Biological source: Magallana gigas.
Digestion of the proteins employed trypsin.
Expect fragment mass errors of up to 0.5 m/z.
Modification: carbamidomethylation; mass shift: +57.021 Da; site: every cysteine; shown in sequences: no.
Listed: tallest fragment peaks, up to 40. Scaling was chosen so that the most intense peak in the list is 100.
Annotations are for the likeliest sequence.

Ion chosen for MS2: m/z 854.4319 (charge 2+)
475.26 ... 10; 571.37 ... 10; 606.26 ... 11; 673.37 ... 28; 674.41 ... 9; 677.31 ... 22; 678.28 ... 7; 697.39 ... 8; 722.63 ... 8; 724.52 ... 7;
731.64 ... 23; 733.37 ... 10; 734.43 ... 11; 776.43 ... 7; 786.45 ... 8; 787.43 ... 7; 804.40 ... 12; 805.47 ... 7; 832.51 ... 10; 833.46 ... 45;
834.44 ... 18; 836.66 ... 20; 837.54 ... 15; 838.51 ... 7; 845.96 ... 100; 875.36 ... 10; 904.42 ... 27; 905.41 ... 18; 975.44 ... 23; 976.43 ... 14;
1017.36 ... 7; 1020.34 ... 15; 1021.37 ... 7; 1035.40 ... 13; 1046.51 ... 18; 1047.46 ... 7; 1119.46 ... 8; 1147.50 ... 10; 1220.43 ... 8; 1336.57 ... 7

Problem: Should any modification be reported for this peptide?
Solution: No, none to report.

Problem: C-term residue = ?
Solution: K = lysine.

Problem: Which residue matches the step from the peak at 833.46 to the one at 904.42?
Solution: The spacing comes out at 70.96. That corresponds to alanine (A), residue mass 71.04.

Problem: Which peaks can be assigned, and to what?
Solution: y6 673.37; y7 +C 833.46; y8 +A 904.42; y9 +A 975.44; y10 +A 1046.51; y11 +T 1147.50; y13 2+ +WQ 731.64; b6 733.37; b7 +A 804.40; b8 +A 875.36; b9 +C 1035.40; b7-H2O 786.45; b9-H2O 1017.36; a7 776.43; y6 M+1 674.41; b7 M+1 805.47; y7 M+1 834.44; y8 M+1 905.41; y9 M+1 976.43; y10 M+1 1047.46

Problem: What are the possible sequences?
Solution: FVWQTAAACPIQTSK (0.99)

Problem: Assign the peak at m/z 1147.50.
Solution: At m/z 1147.50 the ion is y11, which denotes the last 11 residues (TAAACPIQTSK), charge 1+.

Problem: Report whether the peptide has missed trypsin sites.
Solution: Missed sites: 0.

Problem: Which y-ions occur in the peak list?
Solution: y6, y7, y8, y9, y10, y11 and y13.

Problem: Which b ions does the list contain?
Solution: b6, b7, b8 and b9.